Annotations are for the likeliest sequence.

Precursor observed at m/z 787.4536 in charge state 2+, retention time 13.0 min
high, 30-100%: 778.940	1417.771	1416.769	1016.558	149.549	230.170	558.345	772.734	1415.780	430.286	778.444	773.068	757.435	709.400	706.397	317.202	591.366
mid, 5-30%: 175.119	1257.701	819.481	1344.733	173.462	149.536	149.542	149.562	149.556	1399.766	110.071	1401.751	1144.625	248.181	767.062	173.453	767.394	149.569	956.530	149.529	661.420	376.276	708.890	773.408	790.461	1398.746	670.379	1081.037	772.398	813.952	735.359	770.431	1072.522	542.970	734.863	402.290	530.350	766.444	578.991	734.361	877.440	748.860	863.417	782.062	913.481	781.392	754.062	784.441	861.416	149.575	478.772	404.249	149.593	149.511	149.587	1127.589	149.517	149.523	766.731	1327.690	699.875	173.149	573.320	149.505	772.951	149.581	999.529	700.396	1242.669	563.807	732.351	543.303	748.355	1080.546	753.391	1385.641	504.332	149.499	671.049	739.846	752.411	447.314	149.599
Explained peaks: {"y1 +R": 175.119, "y3 +K[TMT6plex]E": 661.420, "y4 +E": 790.461, "y6 +PE": 1016.558, "y7 +Q": 1144.625, "y8 +I": 1257.701, "b1 +[TMT6plex]-S": 317.202, "b2 +I": 430.286, "b3 +Q": 558.345, "b5 +PE": 784.441, "b6 +E": 913.481, "b8 2+ +K[TMT6plex]E": 700.396, "y6-NH3": 999.529, "y7-NH3": 1127.589, "y7-H2O 2+": 563.807, "a2": 402.290, "a3": 530.350, "precursor-H2O 2+": 778.444, "precursor-NH3 2+": 778.940, "tag ion": 230.170}
Match: [TMT6plex]-SIQPEEK[TMT6plex]ER (prob. 99%)
Elemental formula: C62[13C]8H118N16[15N]2O22
Cleavages seen: 6 of 8
Precursor neutral mass: 1572.893 Da
Residues the ladder does not order: P4-E5, K7-E8

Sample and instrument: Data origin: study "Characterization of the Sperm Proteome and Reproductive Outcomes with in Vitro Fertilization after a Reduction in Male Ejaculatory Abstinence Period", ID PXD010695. Sample from Homo sapiens. Proteolysis: trypsin. Mass spectrometer Orbitrap Fusion, fragmentation HCD.